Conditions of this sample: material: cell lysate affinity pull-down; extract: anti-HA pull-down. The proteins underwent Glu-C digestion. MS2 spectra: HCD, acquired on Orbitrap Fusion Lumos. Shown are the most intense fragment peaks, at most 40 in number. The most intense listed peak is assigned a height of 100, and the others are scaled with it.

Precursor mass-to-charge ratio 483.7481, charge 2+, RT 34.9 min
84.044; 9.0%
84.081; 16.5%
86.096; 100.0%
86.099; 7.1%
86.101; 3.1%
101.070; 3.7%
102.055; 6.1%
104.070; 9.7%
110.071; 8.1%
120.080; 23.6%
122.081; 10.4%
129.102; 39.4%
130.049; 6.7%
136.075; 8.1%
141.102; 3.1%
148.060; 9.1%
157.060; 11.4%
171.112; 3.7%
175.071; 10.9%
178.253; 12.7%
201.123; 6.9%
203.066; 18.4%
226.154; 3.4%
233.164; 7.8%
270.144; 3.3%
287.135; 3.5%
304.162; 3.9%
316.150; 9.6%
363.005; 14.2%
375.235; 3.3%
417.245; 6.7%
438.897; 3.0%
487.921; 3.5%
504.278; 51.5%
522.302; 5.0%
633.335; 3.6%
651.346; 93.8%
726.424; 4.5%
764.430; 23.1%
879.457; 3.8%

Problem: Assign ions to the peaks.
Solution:
ion	m/z
y1	148.060
y2	304.162
y3	417.245
y4	504.278
y5	651.346
y6	764.430
y7	879.457
b2	203.066
b3	316.150
y1-H2O	130.049
y2-NH3	287.135
y5-H2O	633.335
a2	175.071
internal SI	201.123
imm(E-H2O)	84.044
imm(L/I)	86.096
imm(E)	102.055
imm(F)	120.080

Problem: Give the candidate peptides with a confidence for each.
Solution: SDIFSIRE (prob. 99%)